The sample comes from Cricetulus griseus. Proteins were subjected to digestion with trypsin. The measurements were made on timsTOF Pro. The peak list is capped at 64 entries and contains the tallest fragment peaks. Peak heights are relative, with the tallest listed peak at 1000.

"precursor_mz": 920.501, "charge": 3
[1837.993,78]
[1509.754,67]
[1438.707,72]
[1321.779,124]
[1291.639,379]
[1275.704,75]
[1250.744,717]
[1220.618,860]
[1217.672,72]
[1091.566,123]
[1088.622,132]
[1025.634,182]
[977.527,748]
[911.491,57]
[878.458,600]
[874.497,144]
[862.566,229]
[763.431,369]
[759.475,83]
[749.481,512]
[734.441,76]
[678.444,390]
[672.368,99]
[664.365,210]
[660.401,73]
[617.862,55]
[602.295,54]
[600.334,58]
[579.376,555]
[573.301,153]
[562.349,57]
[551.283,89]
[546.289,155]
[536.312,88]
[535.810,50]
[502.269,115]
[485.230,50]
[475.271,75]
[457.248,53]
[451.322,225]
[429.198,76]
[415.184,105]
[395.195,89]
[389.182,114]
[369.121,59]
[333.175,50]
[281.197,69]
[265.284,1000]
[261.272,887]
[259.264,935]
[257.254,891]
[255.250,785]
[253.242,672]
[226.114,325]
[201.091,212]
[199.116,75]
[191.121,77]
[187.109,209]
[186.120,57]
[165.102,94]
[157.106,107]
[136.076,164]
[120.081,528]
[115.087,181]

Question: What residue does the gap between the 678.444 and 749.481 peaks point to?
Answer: The gap amounts to 71.037; the matching residue is alanine (A) at residue mass 71.037.

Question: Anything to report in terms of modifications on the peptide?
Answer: Modified: yes (a TMTpro tag on the N-terminus and a TMTpro tag on K19).

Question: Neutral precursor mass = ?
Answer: The calculation (m/z − 1.00728) × 3 returns 2758.481 Da.

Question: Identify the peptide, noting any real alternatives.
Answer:
1. [+304.2071]-MDLVDVNEAFAPQYLAVQK[+304.2071]	0.99

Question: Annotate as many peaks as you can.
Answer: 120.081 (imm F), 136.076 (imm Y), 389.182 (internal-PQY), 451.322 (y1), 551.283 (b2), 562.349 (y2-NH3), 573.301 (internal-PQYLA), 579.376 (y2), 664.365 (b3), 672.368 (internal-PQYLAV), 678.444 (y3), 749.481 (y4), 763.431 (b4), 862.566 (y5), 878.458 (b5), 977.527 (b6), 1025.634 (y6), 1091.566 (b7), 1220.618 (b8), 1250.744 (y8), 1291.639 (b9), 1321.779 (y9), 1438.707 (b10), 1509.754 (b11)

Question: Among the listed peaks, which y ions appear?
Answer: y1, y2, y3, y4, y5, y6, y8 and y9.